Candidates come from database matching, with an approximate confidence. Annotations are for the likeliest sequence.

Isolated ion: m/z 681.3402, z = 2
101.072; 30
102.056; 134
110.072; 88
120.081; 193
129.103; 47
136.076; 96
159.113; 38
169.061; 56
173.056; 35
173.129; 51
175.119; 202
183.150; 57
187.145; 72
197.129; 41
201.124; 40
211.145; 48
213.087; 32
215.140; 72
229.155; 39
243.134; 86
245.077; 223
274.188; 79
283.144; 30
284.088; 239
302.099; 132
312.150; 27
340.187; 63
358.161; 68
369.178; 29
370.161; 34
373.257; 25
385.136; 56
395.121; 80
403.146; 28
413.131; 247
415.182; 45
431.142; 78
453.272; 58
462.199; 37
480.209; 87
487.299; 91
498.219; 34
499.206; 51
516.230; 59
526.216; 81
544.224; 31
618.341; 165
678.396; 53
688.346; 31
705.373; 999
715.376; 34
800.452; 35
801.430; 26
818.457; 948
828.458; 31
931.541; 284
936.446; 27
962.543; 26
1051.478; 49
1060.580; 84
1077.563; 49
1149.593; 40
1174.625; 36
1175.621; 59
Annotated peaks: 705.373 y6, 818.457 y7, 931.541 y8, 413.131 b4-H2O, 284.088 b3-H2O, 245.077 int(DE), 175.119 y1, 618.341 y5, 102.056 a1, 302.099 b3, 487.299 y4, 243.134 int(EL), 1060.580 y9, 526.216 b5-H2O, 274.188 y2, 431.142 b4, 215.140 int(EL-CO), 358.161 int(DEL), 516.230 a5, 1175.621 y10, 169.061 b2-H2O, 173.129 int(LS-CO), 415.182 int(GDEL), 201.124 int(LS), 800.452 y7-H2O, 173.056 int(GD), 544.224 b5, 688.346 y6-NH3, 403.146 a4, 801.430 y7-NH3, 373.257 y3
Best hit: EGDELLSMNVVR
Reliability: near certain
Other candidates: none in contention
Taxon: Streptomyces rimosus
Measured neutral mass: 1360.666 Da
Order taken from the database: E1-G2

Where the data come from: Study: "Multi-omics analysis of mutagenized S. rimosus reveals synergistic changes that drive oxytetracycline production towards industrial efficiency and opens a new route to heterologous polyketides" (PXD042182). The sample analysed here came from Streptomyces rimosus subsp. rimosus. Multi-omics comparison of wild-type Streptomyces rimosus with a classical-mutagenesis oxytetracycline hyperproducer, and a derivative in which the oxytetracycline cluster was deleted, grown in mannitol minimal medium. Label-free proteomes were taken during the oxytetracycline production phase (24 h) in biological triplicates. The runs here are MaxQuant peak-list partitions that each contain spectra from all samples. The proteins underwent trypsin digestion. Instrument used: Q Exactive HF. The peak lists were processed by MaxQuant, which moves fragments of known charge to their 1+ m/z.